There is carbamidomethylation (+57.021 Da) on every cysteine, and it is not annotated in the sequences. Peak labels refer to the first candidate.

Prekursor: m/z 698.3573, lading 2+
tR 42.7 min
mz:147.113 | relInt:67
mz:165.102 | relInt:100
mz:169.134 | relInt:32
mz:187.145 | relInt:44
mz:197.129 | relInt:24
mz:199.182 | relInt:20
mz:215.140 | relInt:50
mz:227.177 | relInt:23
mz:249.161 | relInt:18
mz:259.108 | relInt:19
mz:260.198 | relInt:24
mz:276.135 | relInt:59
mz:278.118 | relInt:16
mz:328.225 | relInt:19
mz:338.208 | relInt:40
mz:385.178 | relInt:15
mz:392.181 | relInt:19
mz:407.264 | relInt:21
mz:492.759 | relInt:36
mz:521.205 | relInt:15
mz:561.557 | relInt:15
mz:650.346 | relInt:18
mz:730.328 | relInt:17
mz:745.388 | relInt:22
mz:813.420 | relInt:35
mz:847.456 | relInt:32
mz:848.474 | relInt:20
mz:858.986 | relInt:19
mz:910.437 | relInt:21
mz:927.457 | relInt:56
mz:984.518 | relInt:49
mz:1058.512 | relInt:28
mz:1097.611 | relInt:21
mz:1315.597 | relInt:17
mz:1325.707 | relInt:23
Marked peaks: 147.113 y1 +K, 260.198 y2 +L, 407.264 y3 +F, 650.346 y5 +NE, 813.420 y6 +Y, 927.457 y7 +N, 1058.512 y8 +M, 338.208 b3 +(pyro)-QIL, 910.437 y7-NH3, 197.129 a2
ID: (pyro)-QILMNYNEFLK
How sure: secure
Alternative assignments: none
Chemical formula: C65H98N14O18S
Precursor error: +6.9 ppm
Explained intensity: 32%
Precursor neutral mass: 1394.700 Da

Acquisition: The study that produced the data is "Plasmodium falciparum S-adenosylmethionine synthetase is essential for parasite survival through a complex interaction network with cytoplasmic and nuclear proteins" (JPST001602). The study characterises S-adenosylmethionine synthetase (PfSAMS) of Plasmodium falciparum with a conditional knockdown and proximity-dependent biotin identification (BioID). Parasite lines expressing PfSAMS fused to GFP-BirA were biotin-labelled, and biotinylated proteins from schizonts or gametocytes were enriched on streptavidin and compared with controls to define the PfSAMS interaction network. The sample: organism: Plasmodium falciparum; strain: NF54; extract: streptavidin pull-down of biotinylated proteins; method: nanoLC-MS/MS Orbitrap Exploris 480 DDA positive mode. Digestion: trypsin. Fragmentation = HCD.